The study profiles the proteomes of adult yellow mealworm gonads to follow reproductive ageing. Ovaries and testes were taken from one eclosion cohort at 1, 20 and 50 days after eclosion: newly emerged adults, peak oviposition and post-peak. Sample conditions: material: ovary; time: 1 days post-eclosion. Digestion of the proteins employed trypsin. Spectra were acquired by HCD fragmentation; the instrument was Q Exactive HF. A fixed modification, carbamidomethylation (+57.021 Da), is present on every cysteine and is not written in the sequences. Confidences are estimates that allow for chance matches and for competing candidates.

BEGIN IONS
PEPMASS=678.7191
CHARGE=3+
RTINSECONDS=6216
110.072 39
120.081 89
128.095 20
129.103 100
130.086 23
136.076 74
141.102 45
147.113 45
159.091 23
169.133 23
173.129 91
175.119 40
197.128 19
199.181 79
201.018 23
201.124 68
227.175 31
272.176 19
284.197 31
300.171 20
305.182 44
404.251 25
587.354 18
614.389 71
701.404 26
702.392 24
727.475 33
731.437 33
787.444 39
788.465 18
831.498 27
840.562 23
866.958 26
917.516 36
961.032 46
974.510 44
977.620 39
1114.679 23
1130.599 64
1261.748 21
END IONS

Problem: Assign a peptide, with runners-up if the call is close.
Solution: LSGDSLTVFHHILPLVGTK (confidence 99%)

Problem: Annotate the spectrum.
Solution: y1-H2O+ = 129.103 | a2+ = 173.129 | Imm-F = 120.081 | y6+ = 614.389 | b2+ = 201.124 | y18++ = 961.032 | y1+ = 147.113 | y3+ = 305.182 | y9+ = 977.620 | Imm-H = 110.072 | y17++ = 917.516 | y7+ = 727.475 | y13++ = 731.437 | y15++ = 831.498 | y4+ = 404.251 | y10+ = 1114.679 | y1-NH3+ = 130.086 | y8+ = 840.562 | y11+ = 1261.748
Probable co-eluting peptide: IIGVCLNGILER (2+, m/z 678.89): y1+ = 175.119 | b2+ = 227.175 | b3+ = 284.197 | y5+ = 587.354 | y8+ = 974.510 | y10+ = 1130.599